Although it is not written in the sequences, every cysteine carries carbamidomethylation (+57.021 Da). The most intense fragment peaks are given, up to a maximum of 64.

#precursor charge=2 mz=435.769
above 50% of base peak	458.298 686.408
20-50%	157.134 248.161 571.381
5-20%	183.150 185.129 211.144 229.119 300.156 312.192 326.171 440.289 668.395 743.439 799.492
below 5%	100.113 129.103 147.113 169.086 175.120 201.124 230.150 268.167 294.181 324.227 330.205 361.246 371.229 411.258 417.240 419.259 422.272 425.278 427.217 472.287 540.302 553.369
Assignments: 147.113: y1, 248.161: y2, 361.246: y3, 458.298: y4, 571.381: y5, 686.408: y6, 799.492: y7, 185.129: b2, 300.156: b3, 129.103: y1-H2O, 230.150: y2-H2O, 440.289: y4-H2O, 553.369: y5-H2O, 668.395: y6-H2O, 157.134: a2, 183.150: internal-LP-CO, 201.124: internal-LD-CO, 211.144: internal-LP, 229.119: internal-LD, 294.181: internal-PIT-H2O, 312.192: internal-PIT, 324.227: internal-LPI, 326.171: internal-DLP, 425.278: internal-LPIT
Interpretation: ALDLPITK
Confidence: almost certain
Mods: none
Chemical formula: C40H71N9O12
Theoretical neutral mass: 869.5222 Da
Matched intensity: 91%
Cleavages seen: 7 of 7
Precursor neutral mass: 869.523 Da
Order not fixed by the main ion series: none

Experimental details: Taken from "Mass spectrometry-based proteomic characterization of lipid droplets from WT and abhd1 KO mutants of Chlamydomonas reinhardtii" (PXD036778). The sample material stems from Chlamydomonas reinhardtii. Sample details: material: isolated lipid droplets; treatment: nitrogen starvation; genotype: wild type. Enzyme: trypsin. MS/MS acquired on Q Exactive HF.